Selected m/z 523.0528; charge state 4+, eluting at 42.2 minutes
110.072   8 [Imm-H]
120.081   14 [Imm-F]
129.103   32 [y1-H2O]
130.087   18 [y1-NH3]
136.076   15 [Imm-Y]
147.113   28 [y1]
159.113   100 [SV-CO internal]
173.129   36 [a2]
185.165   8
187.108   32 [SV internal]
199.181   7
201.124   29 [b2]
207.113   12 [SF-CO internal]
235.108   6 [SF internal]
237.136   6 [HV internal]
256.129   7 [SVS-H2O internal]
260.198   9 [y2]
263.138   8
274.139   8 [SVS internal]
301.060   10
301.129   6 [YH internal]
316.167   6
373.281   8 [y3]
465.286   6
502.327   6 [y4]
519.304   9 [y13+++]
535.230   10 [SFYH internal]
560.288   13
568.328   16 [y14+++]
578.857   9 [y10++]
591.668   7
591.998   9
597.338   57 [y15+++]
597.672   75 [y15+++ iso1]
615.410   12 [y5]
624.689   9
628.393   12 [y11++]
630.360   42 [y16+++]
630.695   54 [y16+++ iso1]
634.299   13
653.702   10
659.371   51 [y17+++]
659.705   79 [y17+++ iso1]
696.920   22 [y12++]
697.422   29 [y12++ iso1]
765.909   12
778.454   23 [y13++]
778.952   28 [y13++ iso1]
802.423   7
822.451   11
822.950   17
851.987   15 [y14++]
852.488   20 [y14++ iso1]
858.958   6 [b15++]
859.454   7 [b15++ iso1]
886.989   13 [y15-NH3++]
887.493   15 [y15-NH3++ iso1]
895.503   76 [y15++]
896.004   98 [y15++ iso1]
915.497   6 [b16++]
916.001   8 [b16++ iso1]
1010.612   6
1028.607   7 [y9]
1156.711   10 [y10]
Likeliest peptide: ISVSFYHVKNNGKIELIK (prob. 99%)
Modified residues: none
Chemical formula: C97H157N25O26
Matched intensity: 88%
Backbone bonds with an ion: 14 of 17
Species: Homo sapiens

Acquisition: The biological material was derived from Homo sapiens. Proteins were subjected to digestion with trypsin. Fragmentation | HCD.